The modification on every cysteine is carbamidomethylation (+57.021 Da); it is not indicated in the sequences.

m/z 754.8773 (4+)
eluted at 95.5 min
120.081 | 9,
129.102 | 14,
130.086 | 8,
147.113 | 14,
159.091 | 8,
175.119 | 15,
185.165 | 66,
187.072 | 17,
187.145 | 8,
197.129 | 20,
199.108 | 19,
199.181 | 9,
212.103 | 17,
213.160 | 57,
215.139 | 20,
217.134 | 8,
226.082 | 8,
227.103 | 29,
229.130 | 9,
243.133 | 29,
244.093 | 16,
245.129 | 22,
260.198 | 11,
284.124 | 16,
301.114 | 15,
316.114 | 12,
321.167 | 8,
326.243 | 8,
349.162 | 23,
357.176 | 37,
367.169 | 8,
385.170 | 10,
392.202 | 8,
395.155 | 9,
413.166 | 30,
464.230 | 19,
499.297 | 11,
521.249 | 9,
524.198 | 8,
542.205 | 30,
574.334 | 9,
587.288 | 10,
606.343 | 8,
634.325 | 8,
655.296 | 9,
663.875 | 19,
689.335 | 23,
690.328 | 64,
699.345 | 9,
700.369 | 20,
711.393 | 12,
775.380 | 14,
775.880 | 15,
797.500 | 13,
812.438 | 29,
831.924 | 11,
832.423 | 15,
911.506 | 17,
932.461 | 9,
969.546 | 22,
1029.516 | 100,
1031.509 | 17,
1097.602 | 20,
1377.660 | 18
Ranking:
  LVIENMPEGEEILTAPNHPNKPEMGTR: 90%
PTMs: none | Theoretical neutral mass: 3015.4794 Da | Explained intensity: 49% | Protein: Glutamine--tRNA ligase (glnS, B4EV71) | Precursor neutral mass: 3015.480 Da
Peak annotations: 175.12 is y1; 185.17 is a2; 213.16 is b2; 284.12 is internal-PEG; 316.11 is internal-EGE; 326.24 is b3; 349.16 is internal-PNH; 357.18 is internal-IEN; 413.17 is internal-PEGE; 464.23 is y4; 655.30 is internal-PEGEEI; 689.34 is y12++; 690.33 is y6; 700.37 is b6; 775.38 is y14++; 775.88 is y14++ iso1; 831.92 is y15++; 832.42 is y15++ iso1; 932.46 is y8; 1029.52 is y9; 1377.66 is y12

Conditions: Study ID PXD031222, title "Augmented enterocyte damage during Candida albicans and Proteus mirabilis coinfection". Species in the dataset: Candida albicans and Proteus mirabilis HI4320. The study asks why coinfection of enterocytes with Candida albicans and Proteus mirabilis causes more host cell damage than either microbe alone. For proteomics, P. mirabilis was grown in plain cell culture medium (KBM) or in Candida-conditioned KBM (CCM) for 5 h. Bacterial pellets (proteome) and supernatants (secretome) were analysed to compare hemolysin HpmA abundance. The sample: strain: HI4320; medium: KBM cell culture medium; treatment: none (unconditioned medium); time: 5 h. Digestion protease: trypsin. The mass spectrometer was Q Exactive HF.